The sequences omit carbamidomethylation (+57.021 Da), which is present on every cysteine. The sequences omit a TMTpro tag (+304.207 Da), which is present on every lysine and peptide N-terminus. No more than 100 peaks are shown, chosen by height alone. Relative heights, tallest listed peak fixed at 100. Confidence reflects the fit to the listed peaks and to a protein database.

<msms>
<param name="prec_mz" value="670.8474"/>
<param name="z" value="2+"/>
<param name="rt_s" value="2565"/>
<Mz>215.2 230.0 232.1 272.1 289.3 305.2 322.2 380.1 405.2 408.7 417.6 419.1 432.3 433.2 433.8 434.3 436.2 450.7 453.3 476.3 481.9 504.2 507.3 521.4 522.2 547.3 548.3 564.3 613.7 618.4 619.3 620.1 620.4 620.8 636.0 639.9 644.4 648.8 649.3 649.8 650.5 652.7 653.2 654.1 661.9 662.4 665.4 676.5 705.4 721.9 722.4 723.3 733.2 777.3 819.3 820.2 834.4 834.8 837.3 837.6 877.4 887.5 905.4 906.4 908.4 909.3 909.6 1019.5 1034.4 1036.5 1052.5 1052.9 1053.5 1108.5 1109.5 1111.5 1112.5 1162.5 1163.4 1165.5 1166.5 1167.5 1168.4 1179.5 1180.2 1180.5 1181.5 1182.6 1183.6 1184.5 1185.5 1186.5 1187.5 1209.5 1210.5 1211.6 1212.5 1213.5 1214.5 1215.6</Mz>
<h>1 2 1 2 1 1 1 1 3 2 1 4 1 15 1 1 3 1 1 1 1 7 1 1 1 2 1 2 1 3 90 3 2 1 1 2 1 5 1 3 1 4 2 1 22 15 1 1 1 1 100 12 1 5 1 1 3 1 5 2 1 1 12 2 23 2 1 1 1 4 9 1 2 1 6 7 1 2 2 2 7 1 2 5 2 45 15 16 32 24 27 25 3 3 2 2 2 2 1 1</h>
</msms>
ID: QADGTGAFGGR
Reliability: confident, 99%
PTMs: only the fixed ones; Precursor error: -0.2 ppm; Explained intensity: 50%; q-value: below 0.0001; Taxon: Streptomyces formicae; Neutral mass: 1339.680 Da
Annotation: y4+ 436.2, y8+ 722.4, y9+ 837.3, y10+ 908.4, b1+ 433.2, b2+ 504.2, b3+ 619.3, b5+ 777.3, b6+ 834.4, b7+ 905.4, b8+ 1052.5, b9+ 1109.5, b10+ 1166.5, a1+ 405.2, precursor-H2O++ 661.9, y8+ isotope 723.3, b7+ isotope 906.4, y10+ isotope 909.3, b10+ isotope 1167.5

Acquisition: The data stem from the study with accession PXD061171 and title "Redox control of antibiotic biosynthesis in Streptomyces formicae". This one is from Streptomyces formicae. The proteins had been digested by trypsin. Mass spectrometer Orbitrap Eclipse, fragmentation CID. Fragments were measured at unit resolution, so match them within 0.5 m/z.